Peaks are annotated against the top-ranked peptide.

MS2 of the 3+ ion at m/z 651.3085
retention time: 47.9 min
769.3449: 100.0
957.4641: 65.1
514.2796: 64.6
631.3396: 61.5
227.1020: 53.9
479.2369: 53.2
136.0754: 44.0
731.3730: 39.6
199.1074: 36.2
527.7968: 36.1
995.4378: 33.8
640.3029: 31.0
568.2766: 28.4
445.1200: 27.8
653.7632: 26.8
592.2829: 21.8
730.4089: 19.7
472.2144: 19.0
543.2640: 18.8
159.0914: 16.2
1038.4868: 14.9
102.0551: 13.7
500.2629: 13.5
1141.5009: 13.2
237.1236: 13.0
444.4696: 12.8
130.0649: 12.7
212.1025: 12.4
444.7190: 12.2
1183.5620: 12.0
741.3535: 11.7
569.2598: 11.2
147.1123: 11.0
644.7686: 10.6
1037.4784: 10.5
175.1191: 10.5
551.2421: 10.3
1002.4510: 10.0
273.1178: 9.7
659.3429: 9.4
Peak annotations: 102.06 is Imm-E, 147.11 is y1, 159.09 is Imm-W, 199.11 is PT internal, 227.10 is EP internal, 472.21 is b4, 479.24 is y8++, 569.26 is b5, 592.28 is y10++, 640.30 is b6, 731.37 is y6, 741.35 is a7, 769.34 is b7, 957.46 is y8, 995.44 is b9, 1183.56 is y10
Best candidate: RGEEPAEPEPEPTEAWK
Estimated confidence: strong, 90%
PTMs: none
Formula: C85H126N22O31
Calculated mass: 1950.8959 Da
Intensity explained: 51%
Bond coverage: 7 of 16
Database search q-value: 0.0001
Taxon: Rattus norvegicus
Neutral mass: 1950.904 Da
Order taken from the database: R1-E4, P8-E9, P10-E11, P12-W16

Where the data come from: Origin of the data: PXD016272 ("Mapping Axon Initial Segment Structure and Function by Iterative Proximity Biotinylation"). Sample: Rattus norvegicus. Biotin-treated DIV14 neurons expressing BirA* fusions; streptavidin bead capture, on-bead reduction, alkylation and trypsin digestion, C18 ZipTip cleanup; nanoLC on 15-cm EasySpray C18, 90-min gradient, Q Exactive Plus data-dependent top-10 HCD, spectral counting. Conditions of this sample: strain: Sprague-Dawley; material: primary hippocampal neurons; extract: streptavidin pull-down of biotinylated proteins. The enzyme used for digestion was trypsin. Fragmentation was carried out by HCD.